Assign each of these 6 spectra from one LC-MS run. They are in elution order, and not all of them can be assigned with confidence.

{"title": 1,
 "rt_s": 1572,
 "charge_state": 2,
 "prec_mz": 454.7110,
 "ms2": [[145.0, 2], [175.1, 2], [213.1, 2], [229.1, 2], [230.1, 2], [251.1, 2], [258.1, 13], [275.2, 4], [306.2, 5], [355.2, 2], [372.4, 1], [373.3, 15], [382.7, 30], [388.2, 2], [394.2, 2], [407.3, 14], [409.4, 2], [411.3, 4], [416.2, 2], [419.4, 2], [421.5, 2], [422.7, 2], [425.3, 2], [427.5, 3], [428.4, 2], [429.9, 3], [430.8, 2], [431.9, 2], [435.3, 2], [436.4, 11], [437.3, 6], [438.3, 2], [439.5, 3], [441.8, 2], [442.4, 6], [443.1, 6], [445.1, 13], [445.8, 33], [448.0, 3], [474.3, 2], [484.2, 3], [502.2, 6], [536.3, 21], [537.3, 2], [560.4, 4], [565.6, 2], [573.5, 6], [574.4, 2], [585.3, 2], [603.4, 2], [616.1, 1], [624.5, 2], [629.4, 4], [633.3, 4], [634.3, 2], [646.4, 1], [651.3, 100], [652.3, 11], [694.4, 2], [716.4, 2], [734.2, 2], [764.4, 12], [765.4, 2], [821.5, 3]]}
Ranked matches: {"SGIDETMR": 0.99}
Assigned peaks:
651.3	y5
445.8	parent-H2O^2
382.7	y6^2
536.3	y4
373.3	b4
407.3	y3
258.1	b3
764.4	y6
652.3	y5 isotope
502.2	b5
306.2	y2
633.3	y5-H2O
411.3	y7^2
484.2	b5-H2O
821.5	y7
175.1	y1
355.2	b4-H2O
537.3	y4 isotope
765.4	y6 isotope

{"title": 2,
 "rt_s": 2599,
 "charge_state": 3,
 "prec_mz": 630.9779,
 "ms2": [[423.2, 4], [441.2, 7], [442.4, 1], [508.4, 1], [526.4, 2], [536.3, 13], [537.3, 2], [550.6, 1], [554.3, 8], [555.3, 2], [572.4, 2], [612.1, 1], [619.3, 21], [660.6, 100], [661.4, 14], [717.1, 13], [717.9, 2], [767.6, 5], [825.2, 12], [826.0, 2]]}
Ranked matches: {"ELDTLPAEM(+15.99)DKTGVMPK": 0.45, "ELDTLPAEMDKTGVM(+15.99)PK": 0.45}
Localization is not certain.
Assigned peaks under the best match:
660.6	y12^2
717.1	y13^2
825.2	y15^2
554.3	b5-H2O
441.2	b4-H2O
767.6	y14^2
555.3	b5-H2O isotope
572.4	b5
442.4	b4-H2O isotope

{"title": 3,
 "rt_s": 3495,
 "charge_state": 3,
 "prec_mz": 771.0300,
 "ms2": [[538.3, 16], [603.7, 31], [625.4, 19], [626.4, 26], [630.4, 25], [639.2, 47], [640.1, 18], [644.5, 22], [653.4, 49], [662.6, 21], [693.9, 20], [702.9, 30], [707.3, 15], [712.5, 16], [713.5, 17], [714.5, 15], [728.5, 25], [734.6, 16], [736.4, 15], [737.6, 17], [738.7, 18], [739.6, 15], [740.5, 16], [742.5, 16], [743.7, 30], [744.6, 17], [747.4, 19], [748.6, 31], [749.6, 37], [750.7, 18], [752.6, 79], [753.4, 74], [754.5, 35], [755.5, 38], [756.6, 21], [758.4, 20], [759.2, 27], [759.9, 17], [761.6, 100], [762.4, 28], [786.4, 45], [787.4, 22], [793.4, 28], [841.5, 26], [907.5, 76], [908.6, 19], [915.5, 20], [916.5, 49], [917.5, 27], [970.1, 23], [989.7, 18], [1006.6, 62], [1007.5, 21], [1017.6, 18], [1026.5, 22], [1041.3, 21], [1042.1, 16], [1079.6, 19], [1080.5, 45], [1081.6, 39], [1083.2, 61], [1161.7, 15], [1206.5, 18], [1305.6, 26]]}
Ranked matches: {"(-17.03)-QKSETSGDQM(+15.99)DVVNYQELLK": 0.99}
Assigned peaks:
907.5	y7
1006.6	y8
1083.2	b19^2
653.4	b12^2
603.7	b11^2
748.6	y12^2
702.9	b13^2
793.4	y6
841.5	b15^2
1305.6	b12
630.4	y5
970.1	b17^2
1026.5	b18^2
644.5	b6 or b12-H2O^2
1007.5	y8 isotope
908.6	y7 isotope
1017.6	b18-H2O^2
1206.5	b11
759.9	b14^2

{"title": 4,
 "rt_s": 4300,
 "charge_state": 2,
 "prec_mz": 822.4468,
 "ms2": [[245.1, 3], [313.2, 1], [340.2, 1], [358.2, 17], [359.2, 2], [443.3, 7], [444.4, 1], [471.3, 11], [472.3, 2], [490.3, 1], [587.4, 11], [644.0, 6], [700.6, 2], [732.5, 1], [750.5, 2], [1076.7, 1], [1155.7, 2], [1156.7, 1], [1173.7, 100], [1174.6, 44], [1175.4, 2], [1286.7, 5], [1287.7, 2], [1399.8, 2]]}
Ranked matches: {"MLLIPTNEELMIAR": 0.99}
Assigned peaks:
1173.7	y10
1174.6	y10 isotope
358.2	b3
471.3	b4
587.4	y10^2
443.3	a4
644.0	y11^2
1286.7	y11
245.1	b2
1287.7	y11 isotope
340.2	b3-H2O
490.3	y4
732.5	y6

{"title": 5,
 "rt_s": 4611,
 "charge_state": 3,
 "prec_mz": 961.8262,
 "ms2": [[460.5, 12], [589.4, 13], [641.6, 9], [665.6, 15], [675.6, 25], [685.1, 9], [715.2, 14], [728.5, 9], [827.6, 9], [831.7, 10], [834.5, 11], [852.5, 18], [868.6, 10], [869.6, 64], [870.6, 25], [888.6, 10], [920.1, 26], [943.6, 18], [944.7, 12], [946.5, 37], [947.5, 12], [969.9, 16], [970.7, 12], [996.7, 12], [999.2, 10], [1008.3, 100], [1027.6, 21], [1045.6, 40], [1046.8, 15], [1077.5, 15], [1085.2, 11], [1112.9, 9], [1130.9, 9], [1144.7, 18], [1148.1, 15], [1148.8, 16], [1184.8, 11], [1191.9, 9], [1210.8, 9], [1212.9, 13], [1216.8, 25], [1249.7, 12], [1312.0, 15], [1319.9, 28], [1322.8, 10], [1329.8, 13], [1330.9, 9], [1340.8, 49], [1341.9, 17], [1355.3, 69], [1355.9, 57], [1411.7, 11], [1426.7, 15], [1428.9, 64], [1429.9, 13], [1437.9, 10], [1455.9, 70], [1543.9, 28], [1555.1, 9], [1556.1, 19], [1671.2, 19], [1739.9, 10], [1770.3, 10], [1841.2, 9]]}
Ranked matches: {"QIGEEVNVPSYIVDPVVVDELEDVAR": 0.90}
Assigned peaks:
1008.3	y18^2
1455.9	y13
1355.3	b25^2
1428.9	b13
869.6	b8
1340.8	y12
1045.6	y9
946.5	y8
1319.9	b24^2
1543.9	b14
920.1	b17^2
1216.8	b11
1144.7	y10
852.5	b8-NH3
1341.9	y12 isotope
969.9	b18^2
1148.1	b21^2
665.6	b12^2
1046.8	y9 isotope
715.2	b13^2
1429.9	b13 isotope
589.4	y5
1329.8	b12
1212.9	b22^2
947.5	y8 isotope
834.5	y15^2
1322.8	y12-H2O
999.2	y18-H2O^2
1739.9	b16
728.5	y13^2
1330.9	b12 isotope

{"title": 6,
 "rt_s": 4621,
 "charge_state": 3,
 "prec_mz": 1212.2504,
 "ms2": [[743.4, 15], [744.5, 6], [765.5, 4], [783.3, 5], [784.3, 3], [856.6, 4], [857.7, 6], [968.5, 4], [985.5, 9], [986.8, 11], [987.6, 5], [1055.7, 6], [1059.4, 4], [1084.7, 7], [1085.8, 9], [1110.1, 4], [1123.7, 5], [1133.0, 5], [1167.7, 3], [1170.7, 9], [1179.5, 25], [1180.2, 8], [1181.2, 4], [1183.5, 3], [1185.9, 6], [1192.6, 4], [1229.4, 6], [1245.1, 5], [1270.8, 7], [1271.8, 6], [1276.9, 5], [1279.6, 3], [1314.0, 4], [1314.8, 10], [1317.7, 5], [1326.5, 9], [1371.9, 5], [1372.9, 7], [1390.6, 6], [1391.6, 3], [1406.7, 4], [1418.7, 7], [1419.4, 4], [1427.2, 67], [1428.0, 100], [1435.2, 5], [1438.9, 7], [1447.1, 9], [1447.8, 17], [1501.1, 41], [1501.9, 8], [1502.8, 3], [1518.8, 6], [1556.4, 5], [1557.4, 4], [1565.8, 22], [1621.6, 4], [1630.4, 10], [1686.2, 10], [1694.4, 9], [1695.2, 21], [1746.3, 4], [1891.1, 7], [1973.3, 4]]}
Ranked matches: {"TM(+15.99)EEEFPEGLVFTHPEGGLFTWVELPSNLNAK": 0.90}
Assigned peaks:
1427.2	y26^2
1179.5	b10
743.4	y7
986.8	y18^2
1447.1	b25^2
985.5	y9
1084.7	y10
1270.8	y11
1271.8	y11 isotope
1518.8	y13
744.5	y7 isotope
1371.9	y12
783.3	b6
856.6	y8
1314.0	y24^2
968.5	y9-NH3
784.3	b6 isotope

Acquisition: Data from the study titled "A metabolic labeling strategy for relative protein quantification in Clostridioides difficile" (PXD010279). Taxonomy: Clostridioides difficile 630. Conditions of this sample: strain: 630Δerm; material: cells; extract: cytosolic protein fraction; medium: brain heart infusion (BHI) complex medium; time: late exponential phase; internal standard: 15N-labelled cells grown on 15N-CDCM. Proteins were subjected to digestion with trypsin. The spectra come from LTQ Orbitrap Velos, and fragmentation was by CID. MS2 resolution: low (0.5 m/z tolerance).